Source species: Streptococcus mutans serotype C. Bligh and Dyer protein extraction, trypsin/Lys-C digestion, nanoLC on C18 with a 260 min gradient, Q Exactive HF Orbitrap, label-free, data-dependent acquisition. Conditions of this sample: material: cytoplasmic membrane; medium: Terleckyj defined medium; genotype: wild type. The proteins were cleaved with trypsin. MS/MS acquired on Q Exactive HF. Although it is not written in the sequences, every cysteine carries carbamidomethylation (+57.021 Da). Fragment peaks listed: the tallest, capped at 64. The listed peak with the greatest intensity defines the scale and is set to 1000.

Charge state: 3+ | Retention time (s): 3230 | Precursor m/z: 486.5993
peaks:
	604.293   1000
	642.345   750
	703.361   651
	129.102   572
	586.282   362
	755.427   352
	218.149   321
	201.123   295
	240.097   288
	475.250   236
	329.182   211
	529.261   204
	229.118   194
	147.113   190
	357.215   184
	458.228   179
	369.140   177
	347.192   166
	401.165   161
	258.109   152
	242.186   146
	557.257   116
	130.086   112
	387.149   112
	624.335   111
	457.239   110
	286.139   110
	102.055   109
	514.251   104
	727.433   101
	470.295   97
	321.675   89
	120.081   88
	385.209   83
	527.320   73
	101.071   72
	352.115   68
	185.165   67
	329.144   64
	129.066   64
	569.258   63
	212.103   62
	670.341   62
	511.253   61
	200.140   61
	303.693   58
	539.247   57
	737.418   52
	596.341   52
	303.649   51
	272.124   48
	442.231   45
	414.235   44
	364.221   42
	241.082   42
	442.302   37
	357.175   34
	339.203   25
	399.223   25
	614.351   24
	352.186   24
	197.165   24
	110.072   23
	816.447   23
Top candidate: LKDIGDIVEQEAK [high, 99%]
Modified residues: none
Elemental formula: C63H108N16O23
Monoisotopic mass: 1456.7773 Da
Mass error: -0.9 ppm
Matched intensity: 85%
Backbone bonds with an ion: 11 of 12
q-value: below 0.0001
From protein: histidine kinase (IGS65_002630, A0AAX1K4U5)
Protein positions: 122-134
Protein's organism: Streptococcus mutans
Order not shown by the fragments: L1-K2
Fragment ions: 147.11 y1, 218.15 y2, 347.19 y3, 475.25 y4, 604.29 y5, 703.36 y6, 352.19 y6^2, 816.45 y7, 242.19 b2, 357.22 b3, 470.30 b4, 527.32 b5, 642.35 b6, 321.68 b6^2, 755.43 b7, 129.10 y1-H2O, 130.09 y1-NH3, 200.14 y2-H2O, 201.12 y2-NH3, 329.18 y3-H2O, 457.24 y4-H2O, 458.23 y4-NH3, 586.28 y5-H2O, 339.20 b3-H2O, 624.34 b6-H2O, 737.42 b7-H2O, 442.30 a4, 614.35 a6, 727.43 a7, 229.12 int DI, 240.10 int EQ-H2O, 258.11 int EQ, 286.14 int DIG, 329.14 int QEA, 357.18 int VEQ, 369.14 int EQE-H2O, 385.21 int GDIV, 387.15 int EQE, 399.22 int IGDI, 401.17 int DIGD, 414.24 int KDIG, 101.07 Q immonium, 102.06 E immonium